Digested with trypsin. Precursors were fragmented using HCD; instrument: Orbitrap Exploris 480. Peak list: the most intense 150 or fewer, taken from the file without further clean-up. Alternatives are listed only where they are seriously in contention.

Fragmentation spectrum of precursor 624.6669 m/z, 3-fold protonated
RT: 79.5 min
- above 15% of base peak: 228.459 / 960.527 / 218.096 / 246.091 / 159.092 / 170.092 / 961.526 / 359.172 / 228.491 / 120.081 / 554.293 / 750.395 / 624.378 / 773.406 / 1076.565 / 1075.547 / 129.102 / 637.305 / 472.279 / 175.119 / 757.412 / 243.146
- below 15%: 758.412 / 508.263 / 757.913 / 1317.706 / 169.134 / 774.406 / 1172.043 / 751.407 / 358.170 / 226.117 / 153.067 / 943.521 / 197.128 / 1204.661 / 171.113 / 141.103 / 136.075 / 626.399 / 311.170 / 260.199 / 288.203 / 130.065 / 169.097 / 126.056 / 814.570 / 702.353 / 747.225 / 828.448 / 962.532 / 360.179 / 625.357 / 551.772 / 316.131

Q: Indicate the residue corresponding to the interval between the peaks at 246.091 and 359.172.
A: The gap comes to 113.081. The residue that fits is leucine or isoleucine (L/I), residue mass 113.084.

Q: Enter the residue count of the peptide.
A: 15 amino acid residues.

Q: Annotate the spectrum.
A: y(1) 175.119, y(3) 508.263, y(4) 637.305, y(5) 750.395, y(7) 960.527, y(8) 1075.547, y(10) 1317.706, y(12)^2 757.412, b(2) 246.091, b(3) 359.172, y(7)-17 943.521, a(2) 218.096, PV-28 internal 169.134, PV internal 197.128, NK internal 243.146, PVN internal 311.170, NKD internal 358.170, PVNKD internal 554.293, imm(F) 120.081, imm(W) 159.092, y(12)^2 isotope 757.913, y(12)^2 2nd isotope 758.412, y(7) isotope 961.526, y(7) 2nd isotope 962.532

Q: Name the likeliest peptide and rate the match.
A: NMIPVNKDPILEFWR (confidence 99%)